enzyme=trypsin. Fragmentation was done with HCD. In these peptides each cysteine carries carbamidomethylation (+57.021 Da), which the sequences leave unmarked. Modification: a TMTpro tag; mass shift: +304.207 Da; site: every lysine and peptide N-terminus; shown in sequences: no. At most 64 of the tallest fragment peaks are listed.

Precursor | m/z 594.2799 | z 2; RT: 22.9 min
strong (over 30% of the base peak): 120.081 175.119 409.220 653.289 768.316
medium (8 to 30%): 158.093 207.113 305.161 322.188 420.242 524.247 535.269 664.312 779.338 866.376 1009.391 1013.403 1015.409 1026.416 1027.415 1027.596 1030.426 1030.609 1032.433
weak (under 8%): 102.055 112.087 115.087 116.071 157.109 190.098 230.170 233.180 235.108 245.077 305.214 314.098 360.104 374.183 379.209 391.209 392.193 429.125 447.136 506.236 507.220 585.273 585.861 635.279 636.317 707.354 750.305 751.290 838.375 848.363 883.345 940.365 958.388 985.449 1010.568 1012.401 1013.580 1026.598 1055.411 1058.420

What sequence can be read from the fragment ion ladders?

The uncharged mass of the precursor at m/z 594.2799 (2+) is 1186.545 Da.

y ions, from the C-terminus, starting at water plus a proton (19.018):
y1 175.119: +156.101 = R
y2 322.188: +147.069 = F
y3 409.220: +87.032 = S
y4 524.247: +115.027 = D
y5 653.289: +129.042 = E
y6 768.316: +115.027 = D
Gap from the last y ion to MH+: 419.24 = D with the terminal +304.21

In the b series, reading runs from the N-terminus and begins at a proton (1.007):
b1 420.242: +419.235 = D with the terminal +304.21
b2 535.269: +115.027 = D
b3 664.312: +129.043 = E
b4 779.338: +115.026 = D
b5 866.376: +87.038 = S
Remainder from the last b ion to MH+ minus water: 303.17 = maybe F + R; order not shown

Matched peptide: DDEDSFR. Calculated mass: 1186.543 Da.

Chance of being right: 0.99
Assigned peaks: 175.119 -> y1; 322.188 -> y2; 409.220 -> y3; 524.247 -> y4; 653.289 -> y5; 768.316 -> y6; 420.242 -> b1; 535.269 -> b2; 664.312 -> b3; 779.338 -> b4; 866.376 -> b5; 157.109 -> y1-H2O; 158.093 -> y1-NH3; 305.161 -> y2-NH3; 391.209 -> y3-H2O; 392.193 -> y3-NH3; 506.236 -> y4-H2O; 507.220 -> y4-NH3; 635.279 -> y5-H2O; 750.305 -> y6-H2O; 751.290 -> y6-NH3; 848.363 -> b5-H2O; 636.317 -> a3; 838.375 -> a5; 585.273 -> precursor-H2O^2; 207.113 -> internal SF-CO; 235.108 -> internal SF; 245.077 -> internal DE; 360.104 -> internal DED; 447.136 -> internal DEDS; 102.055 -> imm(E); 112.087 -> imm(R-NH3); 120.081 -> imm(F); 305.214 -> whole tag